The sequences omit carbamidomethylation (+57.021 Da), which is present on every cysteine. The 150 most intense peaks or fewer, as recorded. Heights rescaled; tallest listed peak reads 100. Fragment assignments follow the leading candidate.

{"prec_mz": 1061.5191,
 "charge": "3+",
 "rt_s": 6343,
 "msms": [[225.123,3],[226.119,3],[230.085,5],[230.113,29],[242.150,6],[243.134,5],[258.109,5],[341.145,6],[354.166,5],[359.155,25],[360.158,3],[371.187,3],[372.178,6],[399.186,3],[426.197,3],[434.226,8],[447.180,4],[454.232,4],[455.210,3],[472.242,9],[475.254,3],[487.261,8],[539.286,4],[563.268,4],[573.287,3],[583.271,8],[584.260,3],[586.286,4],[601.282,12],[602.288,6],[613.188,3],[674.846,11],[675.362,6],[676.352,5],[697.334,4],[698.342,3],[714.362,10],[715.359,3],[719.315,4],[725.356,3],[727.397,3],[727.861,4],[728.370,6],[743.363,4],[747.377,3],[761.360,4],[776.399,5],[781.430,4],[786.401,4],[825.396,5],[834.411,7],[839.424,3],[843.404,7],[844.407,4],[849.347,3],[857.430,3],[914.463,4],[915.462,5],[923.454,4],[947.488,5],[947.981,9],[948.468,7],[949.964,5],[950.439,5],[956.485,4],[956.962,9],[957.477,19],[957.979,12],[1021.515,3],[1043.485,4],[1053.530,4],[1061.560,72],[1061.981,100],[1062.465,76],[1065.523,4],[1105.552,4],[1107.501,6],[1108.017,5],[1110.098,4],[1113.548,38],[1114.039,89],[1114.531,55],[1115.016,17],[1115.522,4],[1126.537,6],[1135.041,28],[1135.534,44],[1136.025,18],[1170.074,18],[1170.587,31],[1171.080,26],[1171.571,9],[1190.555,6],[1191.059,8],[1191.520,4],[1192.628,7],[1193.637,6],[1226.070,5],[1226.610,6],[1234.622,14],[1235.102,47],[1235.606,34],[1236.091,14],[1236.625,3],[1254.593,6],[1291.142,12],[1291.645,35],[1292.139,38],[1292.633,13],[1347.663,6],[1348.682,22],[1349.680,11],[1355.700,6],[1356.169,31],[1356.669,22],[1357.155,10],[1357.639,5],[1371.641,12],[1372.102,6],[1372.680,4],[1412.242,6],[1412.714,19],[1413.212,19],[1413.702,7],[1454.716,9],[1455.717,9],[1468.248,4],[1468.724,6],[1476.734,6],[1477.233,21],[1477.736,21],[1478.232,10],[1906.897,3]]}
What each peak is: y4 = 434.226 | y5 = 563.268 | y6 = 676.352 | y16^2 = 957.477 | y18^2 = 1065.523 | y19^2 = 1114.039 | y20^2 = 1170.587 | y21^2 = 1235.102 | y22^2 = 1291.645 | y23^2 = 1356.169 | y24^2 = 1412.714 | y25^2 = 1477.233 | b2 = 230.113 | b3 = 359.155 | b4 = 472.242 | b5 = 601.282 | b6 = 714.362 | b7 = 843.404 | b8 = 956.485 | b9 = 1053.530 | y16-H2O^2 = 948.468 | y21-H2O^2 = 1226.070 | y23-NH3^2 = 1347.663 | y25-H2O^2 = 1468.248 | y25-NH3^2 = 1468.724 | b3-H2O = 341.145 | b4-H2O = 454.232 | b4-NH3 = 455.210 | b5-H2O = 583.271 | b5-NH3 = 584.260 | b6-NH3 = 697.334 | b7-H2O = 825.396 | b12-H2O = 1348.682 | b16-H2O^2 = 923.454 | a5 = 573.287 | internal EL-H2O = 225.123 | internal LQ = 242.150 | internal EL = 243.134 | internal QE = 258.109 | internal ELE-H2O = 354.166 | internal ELE = 372.178 | b3 iso1 = 360.158 | b5 iso1 = 602.288 | b6-NH3 iso1 = 698.342 | b7 iso1 = 844.407 | y16^2 iso1 = 957.979 | y20^2 iso1 = 1171.080 | y20^2 iso2 = 1171.571 | y21^2 iso1 = 1235.606 | y22^2 iso1 = 1292.139 | y22^2 iso2 = 1292.633 | b12-H2O iso1 = 1349.680 | y23^2 iso1 = 1356.669 | y24^2 iso1 = 1413.212 | y24^2 iso2 = 1413.702 | y25^2 iso1 = 1477.736 | y25^2 iso2 = 1478.232
Best hit: TQELEIELPSEPRPN[Deamidated]EECLQILESAEK [50%]; TQELEIELPSEPRPNEECLQ[Deamidated]ILESAEK [40%]; something else [10%]
Precursor neutral mass: 3181.535 Da

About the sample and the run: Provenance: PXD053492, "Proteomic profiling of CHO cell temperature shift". Sample source (organism): Cricetulus griseus. The sample: strain: CHO-K1 (monoclonal antibody producing); material: cells; medium: SFM-II; treatment: 37 °C (no shift). Peptides were generated by digestion with trypsin. The measurements used Orbitrap Eclipse as the mass spectrometer and HCD for fragmentation.